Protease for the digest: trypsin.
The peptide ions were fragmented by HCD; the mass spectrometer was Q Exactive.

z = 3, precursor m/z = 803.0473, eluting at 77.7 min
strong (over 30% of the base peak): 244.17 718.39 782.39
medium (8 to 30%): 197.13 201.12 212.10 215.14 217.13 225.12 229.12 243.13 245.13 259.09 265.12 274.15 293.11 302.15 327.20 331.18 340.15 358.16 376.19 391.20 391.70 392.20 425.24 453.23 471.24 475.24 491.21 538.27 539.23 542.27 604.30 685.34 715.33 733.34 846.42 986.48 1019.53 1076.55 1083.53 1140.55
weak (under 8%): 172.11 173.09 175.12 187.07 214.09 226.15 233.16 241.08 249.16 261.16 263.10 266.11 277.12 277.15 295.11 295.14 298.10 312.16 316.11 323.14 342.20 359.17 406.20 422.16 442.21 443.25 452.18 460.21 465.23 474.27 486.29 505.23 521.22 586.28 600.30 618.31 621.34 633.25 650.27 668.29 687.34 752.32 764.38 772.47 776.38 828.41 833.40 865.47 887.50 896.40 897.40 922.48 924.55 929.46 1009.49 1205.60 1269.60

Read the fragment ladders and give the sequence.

Precursor: m/z 803.0473; charge: 3+; neutral mass: 2406.120 Da.

Starting from water plus a proton (19.018), the y series reads from the C-terminus:
y2 244.17: +225.15 = a gap that fits K + P (order open)
y3 391.20: +147.03 = M(+15.99)
y4 538.27: +147.07 = F
y5 685.34: +147.07 = F
y6 782.39: +97.05 = P
y7 929.46: +147.07 = F
y8 986.48: +57.02 = G
y9 1083.53: +97.05 = P
y10 1140.55: +57.02 = G
y11 1269.60: +129.05 = E
Spacing between the final y ion and MH+: 1137.53 = an unread stretch

Stepping through the b ions from the N-terminus, beginning from a proton (1.007):
b2 243.13: +242.12 = a gap that fits E + L/I, or K + N (order open)
b3 358.16: +115.03 = D
b4 471.24: +113.08 = L/I
b5 618.31: +147.07 = F
b6 733.34: +115.03 = D
b7 846.42: +113.08 = L/I
b8 1009.49: +163.07 = Y

b 1009.49 plus y 1269.60 differs from the neutral mass plus two protons by 129.04 = E

Partial sequence: <gap 242.12>DLFDLYEEGPGFPFFM(+15.99)<gap 225.15>. I and L are not distinguished.

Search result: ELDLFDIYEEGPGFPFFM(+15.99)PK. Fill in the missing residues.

242.12 Da is EL, whose residues add up to 242.127.
225.15 Da is PK, whose residues add up to 225.148.
The whole peptide comes to 2406.113 Da, against 2406.120 measured.

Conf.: 99%
Matched peaks: {"782.39": "y6+", "718.39": "y6-CH4SO+", "244.17": "y2+", "392.20": "FPF internal", "340.15": "b3-H2O+", "391.70": "y6++", "358.16": "b3+", "215.14": "a2+", "539.23": "PFFM(+15.99) internal", "293.11": "YE internal", "453.23": "b4-H2O+", "229.12": "LD internal", "376.19": "DLF internal", "201.12": "LD-CO internal", "245.13": "FP internal", "391.20": "y3+", "1083.53": "y9+", "733.34": "b6+", "217.13": "FP-CO internal", "538.27": "y4+", "225.12": "b2-H2O+", "685.34": "y5+", "491.21": "DLFD internal", "212.10": "GPG internal", "302.15": "PGF internal", "715.33": "b6-H2O+", "265.12": "YE-CO internal", "1140.55": "y10+", "1019.53": "y9-CH4SO+", "542.27": "y9++", "846.42": "b7+", "327.20": "y3-CH4SO+", "986.48": "y8+", "1076.55": "y10-CH4SO+", "471.24": "b4+", "259.09": "EE internal", "243.13": "b2+", "929.46": "y7+", "226.15": "y2-H2O+", "600.30": "b5-H2O+", "422.16": "YEE internal", "241.08": "EE-H2O internal", "474.27": "y4-CH4SO+", "618.31": "b5+", "263.10": "FD internal", "359.17": "GPGF internal", "521.22": "DIYE internal", "1269.60": "y11+", "621.34": "y5-CH4SO+", "922.48": "y8-CH4SO+", "828.41": "b7-H2O+", "316.11": "EEG internal", "1205.60": "y11-CH4SO+", "342.20": "LDL internal", "249.16": "IY-CO internal", "295.11": "FM(+15.99) internal", "443.25": "a4+", "298.10": "EEG-H2O internal", "465.23": "y7++", "233.16": "LF-CO internal", "187.07": "EG internal", "406.20": "IYE internal", "261.16": "LF internal", "1009.49": "b8+", "277.15": "IY internal"}